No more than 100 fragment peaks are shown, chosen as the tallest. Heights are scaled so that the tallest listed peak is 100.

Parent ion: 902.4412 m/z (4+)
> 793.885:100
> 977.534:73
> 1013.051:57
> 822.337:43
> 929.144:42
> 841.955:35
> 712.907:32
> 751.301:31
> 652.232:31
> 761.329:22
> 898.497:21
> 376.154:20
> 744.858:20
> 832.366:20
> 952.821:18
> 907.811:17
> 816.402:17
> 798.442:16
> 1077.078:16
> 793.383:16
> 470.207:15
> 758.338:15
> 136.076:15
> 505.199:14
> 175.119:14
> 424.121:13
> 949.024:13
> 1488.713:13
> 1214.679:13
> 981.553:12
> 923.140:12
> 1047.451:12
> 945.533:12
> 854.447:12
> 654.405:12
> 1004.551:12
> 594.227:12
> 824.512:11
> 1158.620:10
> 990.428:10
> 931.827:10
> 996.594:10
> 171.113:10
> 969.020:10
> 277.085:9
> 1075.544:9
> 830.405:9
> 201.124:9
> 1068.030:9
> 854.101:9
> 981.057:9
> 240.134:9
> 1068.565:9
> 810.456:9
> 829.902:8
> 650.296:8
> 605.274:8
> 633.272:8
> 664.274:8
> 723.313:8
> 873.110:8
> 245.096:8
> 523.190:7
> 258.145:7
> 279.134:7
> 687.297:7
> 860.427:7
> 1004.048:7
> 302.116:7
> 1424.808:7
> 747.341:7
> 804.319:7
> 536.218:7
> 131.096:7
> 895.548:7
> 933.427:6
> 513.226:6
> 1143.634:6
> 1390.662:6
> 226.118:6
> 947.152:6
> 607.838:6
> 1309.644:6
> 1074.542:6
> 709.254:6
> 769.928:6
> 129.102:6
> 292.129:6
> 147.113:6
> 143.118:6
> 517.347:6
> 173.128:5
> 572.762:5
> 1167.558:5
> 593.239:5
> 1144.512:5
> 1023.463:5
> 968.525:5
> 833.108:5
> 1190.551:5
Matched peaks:
136.08  imm. Y
143.12  int(VA-CO)
171.11  int(VA)
175.12  y1
201.12  a2
226.12  int(PAG)
240.13  int(APA)
245.10  int(PM[Oxidation])
258.15  int(LSG)
277.09  int(M[Oxidation]E)
292.13  int(YQ)
302.12  int(GPM[Oxidation])
376.15  b3
424.12  int(M[Oxidation]EM[Oxidation])
470.21  int(PAGPM[Oxidation])
505.20  b4
517.35  y4
523.19  int(M[Oxidation]EM[Oxidation]V)
536.22  int(PM[Oxidation]YQ)
607.84  y11++
633.27  int(PAGPM[Oxidation]Y)
652.23  b5
654.41  y5
664.27  int(PM[Oxidation]YQAG)
687.30  b6-CH4SO
712.91  y13++
723.31  a6
751.30  b6
758.34  b7-CH4SO
769.93  y14++
798.44  y15++
822.34  b7
824.51  y7
841.96  y16++
854.10  y24+++
854.45  y24+++ iso1
873.11  y25+++
895.55  y8
898.50  y17++
929.14  y27+++
945.53  y19-CH4SO++
949.02  y18++
952.82  y28+++
968.53  y19-H2O++
969.02  y19-NH3++
977.53  y19++
981.06  y20-CH4SO++
981.55  y20-CH4SO++ iso1
990.43  b9
996.59  y9
1004.05  y20-H2O++
1004.55  y20-H2O++ iso1
1013.05  y20++
1047.45  b10
1068.57  y21-NH3++
1077.08  y21++
1143.63  y10
1144.51  b11
1158.62  y22++
1214.68  y11
1424.81  y13
Putative peptide: DIM[Oxidation]EM[Oxidation]VAPAGPM[Oxidation]YQAGTLSGNPLAM[Oxidation]TAGIHTLKR
How sure: confident, 99%
Other possibilities: n/a
Molecular formula: C153H252N42O50S4
Intensity explained: 66%
Cleavages seen: 26 of 33

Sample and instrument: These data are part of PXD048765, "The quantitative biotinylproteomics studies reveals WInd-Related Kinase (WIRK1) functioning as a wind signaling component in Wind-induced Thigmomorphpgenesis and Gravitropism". Biological source: Arabidopsis thaliana. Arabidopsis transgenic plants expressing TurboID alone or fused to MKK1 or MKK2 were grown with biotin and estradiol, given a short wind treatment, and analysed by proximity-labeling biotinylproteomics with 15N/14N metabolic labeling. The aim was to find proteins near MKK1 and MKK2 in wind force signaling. The sample: material: aerial parts; treatment: wind 4 m/s for 5 min; genotype: MKK1-TurboID transgenic. Tandem mass spectra were obtained on Orbitrap Fusion Lumos.